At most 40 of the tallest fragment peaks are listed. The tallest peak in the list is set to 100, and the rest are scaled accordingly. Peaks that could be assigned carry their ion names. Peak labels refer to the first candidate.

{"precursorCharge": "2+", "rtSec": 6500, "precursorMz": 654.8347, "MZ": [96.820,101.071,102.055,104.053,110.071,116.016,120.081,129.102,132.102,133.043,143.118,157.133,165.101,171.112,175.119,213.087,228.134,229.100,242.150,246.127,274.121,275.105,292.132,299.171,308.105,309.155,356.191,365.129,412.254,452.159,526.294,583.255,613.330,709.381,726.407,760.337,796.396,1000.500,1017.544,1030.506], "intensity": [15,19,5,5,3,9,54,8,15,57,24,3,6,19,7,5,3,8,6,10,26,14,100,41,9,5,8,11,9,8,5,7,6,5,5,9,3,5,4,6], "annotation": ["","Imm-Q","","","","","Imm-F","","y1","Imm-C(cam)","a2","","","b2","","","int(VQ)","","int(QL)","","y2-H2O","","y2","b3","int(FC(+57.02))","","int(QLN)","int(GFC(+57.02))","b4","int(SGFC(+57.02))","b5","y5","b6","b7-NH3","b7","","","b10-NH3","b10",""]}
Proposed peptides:
1. AVQLNSLSGFC(+57.02)L - high
Modified residues: carbamidomethylation on C11
Chemical formula: C57H93N15O18S
Theoretical neutral mass: 1307.6544 Da
Precursor mass error: +0.4 ppm
Share of listed intensity explained: 79%
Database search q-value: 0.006
From protein: Adenylosuccinate synthetase (purA, P0A7D6)
Species: Escherichia coli
Specificity: one end was not made by the enzyme
Residues whose order the peaks leave open: A1-V2, S8-F10

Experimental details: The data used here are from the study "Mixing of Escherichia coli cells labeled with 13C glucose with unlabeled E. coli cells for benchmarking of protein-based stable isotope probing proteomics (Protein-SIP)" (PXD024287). The biological material was derived from Escherichia coli. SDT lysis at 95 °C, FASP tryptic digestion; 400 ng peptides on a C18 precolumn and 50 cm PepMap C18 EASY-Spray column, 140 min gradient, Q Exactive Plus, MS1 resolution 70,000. Recorded for this sample: strain: K-12; material: cell pellet; medium: M9 minimal medium with glucose. Proteolysis: trypsin. Mass spectrometer Q Exactive Plus, fragmentation HCD.